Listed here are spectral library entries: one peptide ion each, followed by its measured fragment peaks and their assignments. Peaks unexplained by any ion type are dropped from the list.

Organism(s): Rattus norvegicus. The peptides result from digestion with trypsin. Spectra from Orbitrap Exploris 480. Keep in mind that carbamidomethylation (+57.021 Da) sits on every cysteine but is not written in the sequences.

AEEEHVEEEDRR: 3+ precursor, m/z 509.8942
173.092 999 a2
175.119 752 y1
201.087 691 b2
331.220 774 y2
704.333 213 y5
932.442 406 y7
1069.502 614 y8
1198.544 383 y9
1327.588 999 y10
1456.631 423 y11
Probability correct: 99%

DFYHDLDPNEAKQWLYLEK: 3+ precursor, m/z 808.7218
120.081 404 immonium F
129.102 999 y1-H2O
136.076 862 immonium Y
147.113 433 y1
159.091 157 immonium W
212.103 192 int(PN)
235.108 353 a2
249.160 100 int(LY-CO)
253.093 161 int(HD)
258.145 342 y2-H2O
263.103 143 b2
276.155 229 y2
277.155 108 int(LY)
301.130 115 int(YH)
341.145 109 int(PNE)
389.239 250 y3
481.204 338 int(HDLD)
552.302 259 y4
563.223 170 b4
665.389 163 y5
678.251 271 b5
791.331 191 b6
851.466 199 y6
906.362 740 b7
979.524 228 y7
1107.626 143 y8
1317.539 132 b11
1518.793 277 y12
Probability correct: 99%

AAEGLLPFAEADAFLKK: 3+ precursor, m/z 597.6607
120.081 413 immonium F
129.102 317 y1-H2O
143.082 515 b2
143.118 88 int(GL-CO)
147.113 145 y1
171.113 114 int(GL)
173.092 79 int(AE-CO)
183.149 119 int(LP-CO)
187.071 147 int(EG)
201.087 76 int(AE)
211.144 147 int(LP)
217.133 267 int(PF-CO)
245.128 177 int(PF)
258.109 105 int(AEG)
275.208 87 y2
300.155 241 int(EGL)
316.165 113 int(PFA)
606.398 104 y5
721.427 80 y6
792.459 138 y7
921.505 123 y8
992.541 342 y9
1139.611 205 y10
1236.662 999 y11
1349.748 82 y12
Probability correct: 99%

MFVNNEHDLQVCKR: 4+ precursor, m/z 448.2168
120.081 999 immonium F
175.119 236 y1
251.121 304 a2
463.244 178 y3
562.312 153 y4
690.372 149 y5
803.455 160 y6
918.481 228 y7
1055.540 318 y8
1298.626 130 y10
1412.669 353 y11
1511.740 92 y12
Probability correct: 99%